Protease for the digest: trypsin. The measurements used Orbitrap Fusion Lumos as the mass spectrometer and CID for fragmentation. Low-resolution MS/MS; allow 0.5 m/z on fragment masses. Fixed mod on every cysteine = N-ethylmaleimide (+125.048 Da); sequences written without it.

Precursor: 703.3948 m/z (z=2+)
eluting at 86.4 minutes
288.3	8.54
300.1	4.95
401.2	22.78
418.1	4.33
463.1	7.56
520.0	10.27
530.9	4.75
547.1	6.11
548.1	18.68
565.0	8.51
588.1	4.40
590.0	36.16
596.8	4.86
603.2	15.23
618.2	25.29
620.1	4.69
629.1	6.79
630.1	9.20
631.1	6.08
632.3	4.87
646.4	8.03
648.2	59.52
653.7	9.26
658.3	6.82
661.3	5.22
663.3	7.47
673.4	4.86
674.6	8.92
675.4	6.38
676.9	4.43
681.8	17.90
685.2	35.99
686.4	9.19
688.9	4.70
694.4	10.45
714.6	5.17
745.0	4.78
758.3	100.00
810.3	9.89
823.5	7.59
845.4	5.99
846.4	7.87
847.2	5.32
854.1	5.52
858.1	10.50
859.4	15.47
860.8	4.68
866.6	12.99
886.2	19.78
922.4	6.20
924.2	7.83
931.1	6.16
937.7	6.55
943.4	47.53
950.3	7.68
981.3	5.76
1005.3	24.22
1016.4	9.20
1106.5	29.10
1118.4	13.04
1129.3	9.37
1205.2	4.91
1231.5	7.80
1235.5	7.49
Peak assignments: 758.3 [y6], 648.2 [b6], 943.4 [y8], 1106.5 [y9], 618.2 [y10(2+)], 1005.3 [b9], 401.2 [y3], 886.2 [y7], 548.1 [y4], 1118.4 [b10], 858.1 [b8], 694.4 [prec-18(2+)], 520.0 [b5], 630.1 [b6-18], 1231.5 [b11], 463.1 [b4], 1235.5 [y10], 661.3 [y5], 300.1 [b3], 745.0 [b7], 620.1 [a6]
Peptide matches:
1) AVEYGQPLFIIR 99%
Modified residues: none
Theoretical neutral mass: 1404.7765 Da
Precursor error: -1.1 ppm
Share of listed intensity explained: 54%
Cleavages seen: 10 of 11
Measured neutral mass: 1404.775 Da